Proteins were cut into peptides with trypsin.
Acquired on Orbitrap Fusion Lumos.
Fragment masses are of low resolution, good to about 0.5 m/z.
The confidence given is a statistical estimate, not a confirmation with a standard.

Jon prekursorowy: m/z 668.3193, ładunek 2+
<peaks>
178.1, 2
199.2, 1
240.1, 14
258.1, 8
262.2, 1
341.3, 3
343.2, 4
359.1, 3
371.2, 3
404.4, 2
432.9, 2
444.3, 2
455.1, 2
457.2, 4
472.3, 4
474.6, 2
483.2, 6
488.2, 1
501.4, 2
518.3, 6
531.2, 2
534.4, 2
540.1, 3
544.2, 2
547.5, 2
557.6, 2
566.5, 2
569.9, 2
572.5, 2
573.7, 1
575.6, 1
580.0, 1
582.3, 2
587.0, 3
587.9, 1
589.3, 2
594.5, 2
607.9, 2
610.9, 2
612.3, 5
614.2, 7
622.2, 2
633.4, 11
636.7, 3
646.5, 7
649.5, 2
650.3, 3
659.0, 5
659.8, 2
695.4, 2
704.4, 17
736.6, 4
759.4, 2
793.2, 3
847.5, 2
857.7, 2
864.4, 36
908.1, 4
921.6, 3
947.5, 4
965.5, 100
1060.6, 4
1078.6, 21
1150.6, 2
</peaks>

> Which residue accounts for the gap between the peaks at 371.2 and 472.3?
gap=101.1; residue=threonine (T); residue mass=101.0

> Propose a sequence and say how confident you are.
GSLITC[+57.0215]ADNTGAR
Confidence: 0.99

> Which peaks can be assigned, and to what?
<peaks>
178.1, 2 [unknown]
199.2, 1 [unknown]
240.1, 14 [b(3)-H2O]
258.1, 8 [b(3)]
262.2, 1 [unknown]
341.3, 3 [unknown]
343.2, 4 [a(4)]
359.1, 3 [unknown]
371.2, 3 [b(4)]
404.4, 2 [unknown]
432.9, 2 [y(8)^2+]
444.3, 2 [unknown]
455.1, 2 [unknown]
457.2, 4 [unknown]
472.3, 4 [b(5)]
474.6, 2 [unknown]
483.2, 6 [y(9)^2+]
488.2, 1 [unknown]
501.4, 2 [unknown]
518.3, 6 [y(5)]
531.2, 2 [unknown]
534.4, 2 [unknown]
540.1, 3 [unknown]
544.2, 2 [unknown]
547.5, 2 [unknown]
557.6, 2 [unknown]
566.5, 2 [unknown]
569.9, 2 [unknown]
572.5, 2 [unknown]
573.7, 1 [unknown]
575.6, 1 [unknown]
580.0, 1 [unknown]
582.3, 2 [unknown]
587.0, 3 [unknown]
587.9, 1 [unknown]
589.3, 2 [unknown]
594.5, 2 [unknown]
607.9, 2 [unknown]
610.9, 2 [unknown]
612.3, 5 [unknown]
614.2, 7 [unknown]
622.2, 2 [unknown]
633.4, 11 [y(6)]
636.7, 3 [unknown]
646.5, 7 [unknown]
649.5, 2 [unknown]
650.3, 3 [unknown]
659.0, 5 [unknown]
659.8, 2 [unknown]
695.4, 2 [unknown]
704.4, 17 [y(7)]
736.6, 4 [unknown]
759.4, 2 [unknown]
793.2, 3 [unknown]
847.5, 2 [unknown]
857.7, 2 [unknown]
864.4, 36 [y(8)]
908.1, 4 [unknown]
921.6, 3 [unknown]
947.5, 4 [y(9)-H2O]
965.5, 100 [y(9)]
1060.6, 4 [y(10)-H2O]
1078.6, 21 [y(10)]
1150.6, 2 [unknown]
</peaks>

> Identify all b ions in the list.
b3, b4 and b5.

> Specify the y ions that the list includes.
y5, y6, y7, y8, y9 and y10.

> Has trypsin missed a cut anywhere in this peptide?
The peptide contains none.